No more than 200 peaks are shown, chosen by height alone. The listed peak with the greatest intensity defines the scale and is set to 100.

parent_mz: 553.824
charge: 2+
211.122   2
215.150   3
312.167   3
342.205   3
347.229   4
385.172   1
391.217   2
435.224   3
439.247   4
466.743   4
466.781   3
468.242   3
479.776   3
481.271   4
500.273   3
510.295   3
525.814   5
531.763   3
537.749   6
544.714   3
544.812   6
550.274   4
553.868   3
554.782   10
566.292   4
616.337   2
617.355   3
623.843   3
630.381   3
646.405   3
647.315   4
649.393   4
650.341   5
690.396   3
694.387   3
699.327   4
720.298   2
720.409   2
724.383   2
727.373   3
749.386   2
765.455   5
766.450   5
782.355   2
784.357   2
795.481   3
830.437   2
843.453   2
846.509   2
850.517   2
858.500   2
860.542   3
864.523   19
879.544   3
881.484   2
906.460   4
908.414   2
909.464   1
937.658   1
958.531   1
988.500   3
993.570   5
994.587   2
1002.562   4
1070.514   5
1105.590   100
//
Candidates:
- LEVGTK[+86.0368]FVK - 25%
- LEVGTKFVK[+86.0368] - 15%
Fragment matches, taking the likeliest candidate: y7+ = 864.523; y8+ = 993.570; y6+ = 765.455; b5+ = 500.273; b3+ = 342.205; y7-H2O+ = 846.509; b7-H2O+ = 843.453

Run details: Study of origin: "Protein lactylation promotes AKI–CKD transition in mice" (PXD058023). The sample was taken from Mus musculus. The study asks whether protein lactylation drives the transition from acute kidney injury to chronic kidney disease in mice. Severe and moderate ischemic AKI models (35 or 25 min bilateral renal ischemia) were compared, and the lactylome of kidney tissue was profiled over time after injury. Experimental condition: material: kidney. Protein digestion was performed with trypsin. The measurements were made on timsTOF Pro. Fragment m/z values are singly charged equivalents where a charge could be assigned, and as recorded otherwise.